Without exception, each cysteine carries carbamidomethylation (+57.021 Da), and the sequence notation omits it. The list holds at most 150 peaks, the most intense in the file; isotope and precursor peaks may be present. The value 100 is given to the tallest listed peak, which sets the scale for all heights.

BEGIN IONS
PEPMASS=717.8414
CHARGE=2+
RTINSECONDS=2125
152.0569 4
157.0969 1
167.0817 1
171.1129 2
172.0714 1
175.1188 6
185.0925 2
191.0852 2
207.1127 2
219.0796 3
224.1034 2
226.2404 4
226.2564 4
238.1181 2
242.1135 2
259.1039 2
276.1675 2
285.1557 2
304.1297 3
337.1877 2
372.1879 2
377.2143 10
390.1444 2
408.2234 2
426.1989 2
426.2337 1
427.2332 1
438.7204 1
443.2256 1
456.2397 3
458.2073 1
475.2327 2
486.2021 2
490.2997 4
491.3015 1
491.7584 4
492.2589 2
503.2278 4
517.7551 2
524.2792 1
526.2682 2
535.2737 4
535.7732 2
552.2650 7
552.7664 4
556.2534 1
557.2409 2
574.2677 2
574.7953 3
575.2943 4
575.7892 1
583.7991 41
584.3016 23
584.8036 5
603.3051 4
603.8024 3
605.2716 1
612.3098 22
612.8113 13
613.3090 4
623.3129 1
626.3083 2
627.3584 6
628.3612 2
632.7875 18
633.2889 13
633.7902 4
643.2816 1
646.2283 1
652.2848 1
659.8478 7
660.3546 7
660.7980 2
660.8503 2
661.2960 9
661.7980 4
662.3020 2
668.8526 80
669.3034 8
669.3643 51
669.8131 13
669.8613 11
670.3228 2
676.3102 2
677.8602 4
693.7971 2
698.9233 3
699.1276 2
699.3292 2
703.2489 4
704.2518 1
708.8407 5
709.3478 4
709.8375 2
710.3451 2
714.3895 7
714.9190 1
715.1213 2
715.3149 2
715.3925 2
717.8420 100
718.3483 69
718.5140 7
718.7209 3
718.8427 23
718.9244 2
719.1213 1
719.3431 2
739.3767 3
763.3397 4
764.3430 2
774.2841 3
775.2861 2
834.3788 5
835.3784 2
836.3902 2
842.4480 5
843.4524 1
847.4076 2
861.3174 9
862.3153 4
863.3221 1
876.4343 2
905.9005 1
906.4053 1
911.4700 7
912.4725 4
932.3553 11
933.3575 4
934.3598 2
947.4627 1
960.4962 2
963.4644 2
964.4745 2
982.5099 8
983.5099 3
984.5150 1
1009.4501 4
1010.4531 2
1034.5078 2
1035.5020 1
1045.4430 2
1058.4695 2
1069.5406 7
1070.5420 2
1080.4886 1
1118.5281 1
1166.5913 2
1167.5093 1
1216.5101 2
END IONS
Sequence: LGPSAS(ph)QSHITTR (prob. 99%)
Formula: C56H96N19O23P
Monoisotopic mass: 1433.6664 Da
Error: +1.3 ppm
Share of listed intensity explained: 62%
Cleavages seen: 12 of 12
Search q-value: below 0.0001
Measured neutral mass: 1433.668 Da
Residues the ladder does not order: none
Peak identities: 175.1188 = y1, 276.1675 = y2, 377.2143 = y3, 490.2997 = y4, 627.3584 = y5, 714.3895 = y6, 842.4480 = y7, 1009.4501 = y8, 1080.4886 = y9, 1167.5093 = y10, 632.7875 = y11^2, 661.2960 = y12^2, 171.1129 = b2, 426.2337 = b5, 1058.4695 = b10, 911.4700 = y8-H3PO4, 456.2397 = y8-H3PO4^2, 982.5099 = y9-H3PO4, 491.7584 = y9-H3PO4^2, 1069.5406 = y10-H3PO4, 535.2737 = y10-H3PO4^2, 1166.5913 = y11-H3PO4, 583.7991 = y11-H3PO4^2, 612.3098 = y12-H3PO4^2, 652.2848 = y12-H2O^2, 337.1877 = b4-H2O, 408.2234 = b5-H2O, 623.3129 = b7-H3PO4, 847.4076 = b9-H3PO4, 960.4962 = b10-H3PO4, 668.8526 = p-H3PO4^2, 708.8407 = p-H2O^2, 717.8420 = p^2, 157.0969 = internal PS-CO, 167.0817 = internal PS-H2O, 185.0925 = internal PS, 224.1034 = internal GPS-H2O, 242.1135 = internal GPS, 491.3015 = y4+i, 492.2589 = y9-H3PO4^2+i, 535.7732 = y10-H3PO4^2+i, 584.3016 = y11-H3PO4^2+i, 584.8036 = y11-H3PO4^2+2i, 612.8113 = y12-H3PO4^2+i, 613.3090 = y12-H3PO4^2+2i, 628.3612 = y5+i, 633.2889 = y11^2+i, 633.7902 = y11^2+2i, 661.7980 = y12^2+i, 662.3020 = y12^2+2i, 709.3478 = p-H2O^2+i, 718.3483 = p^2+i, 843.4524 = y7+i, 912.4725 = y8-H3PO4+i, 983.5099 = y9-H3PO4+i, 984.5150 = y9-H3PO4+2i, 1010.4531 = y8+i, 1070.5420 = y10-H3PO4+i

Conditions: Taxonomy: Arabidopsis thaliana. Recorded for this sample: strain: Col-0; genotype: wild type; material: root; treatment: abscisic acid (ABA); dose: 50 µM; time: 0 min; extract: phosphopeptide enrichment (HAMMOC). Cleavage enzyme: trypsin. Acquisition: HCD on Q Exactive.